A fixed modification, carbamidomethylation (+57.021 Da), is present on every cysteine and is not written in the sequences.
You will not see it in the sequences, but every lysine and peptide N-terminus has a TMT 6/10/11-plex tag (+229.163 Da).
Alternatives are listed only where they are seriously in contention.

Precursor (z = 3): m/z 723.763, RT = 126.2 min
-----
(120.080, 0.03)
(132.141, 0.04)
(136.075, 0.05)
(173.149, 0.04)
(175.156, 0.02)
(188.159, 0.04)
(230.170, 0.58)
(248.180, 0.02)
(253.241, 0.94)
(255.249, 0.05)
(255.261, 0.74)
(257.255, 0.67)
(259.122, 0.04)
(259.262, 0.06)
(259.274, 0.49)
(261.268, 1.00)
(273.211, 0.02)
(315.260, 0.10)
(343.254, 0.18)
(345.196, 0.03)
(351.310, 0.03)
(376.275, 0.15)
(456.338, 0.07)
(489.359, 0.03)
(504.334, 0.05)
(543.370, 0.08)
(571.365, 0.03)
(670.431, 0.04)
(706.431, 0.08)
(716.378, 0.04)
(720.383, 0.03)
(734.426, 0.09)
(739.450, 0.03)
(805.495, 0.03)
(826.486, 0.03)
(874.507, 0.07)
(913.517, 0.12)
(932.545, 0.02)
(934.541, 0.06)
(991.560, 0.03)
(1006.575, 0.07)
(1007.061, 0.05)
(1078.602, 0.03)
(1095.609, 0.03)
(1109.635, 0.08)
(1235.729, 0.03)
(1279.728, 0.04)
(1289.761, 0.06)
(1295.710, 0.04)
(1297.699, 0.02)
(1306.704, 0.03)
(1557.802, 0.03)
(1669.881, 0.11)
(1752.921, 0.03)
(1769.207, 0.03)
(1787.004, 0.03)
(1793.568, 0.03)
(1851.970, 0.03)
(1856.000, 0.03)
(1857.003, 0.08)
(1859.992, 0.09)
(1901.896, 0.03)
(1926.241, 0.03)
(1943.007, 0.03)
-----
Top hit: ILSYVESGKTEGAK 0.90
Chemical formula: C89[13C]12H168N19[15N]3O29
Calculated monoisotopic mass: 2168.2661 Da
Intensity explained: 22%
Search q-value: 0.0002
Species: Mytilus galloprovincialis
Order not shown by the fragments: S7-G8, T10-E11, G12-A13
Identified fragments: 136.08 [imm. Y], 230.17 [intact tag], 315.26 [a1], 343.25 [b1], 376.28 [y1], 456.34 [b2], 504.33 [y3], 543.37 [b3], 706.43 [b4], 734.43 [y5], 805.50 [b5], 934.54 [b6], 1078.60 [b8], 1235.73 [y8]

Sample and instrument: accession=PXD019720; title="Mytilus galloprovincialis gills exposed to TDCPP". Sample origin: Mytilus galloprovincialis. Recorded for this sample: run type: fraction series; material: gills; mixed conditions: control, solvent control (acetone) and TDCPP 10 µg/L at 7 and 28 days; extract: high pH reversed-phase peptide fraction; fraction: fraction 6. Protease for the digest: trypsin. Note that the instrument was LTQ Orbitrap Elite.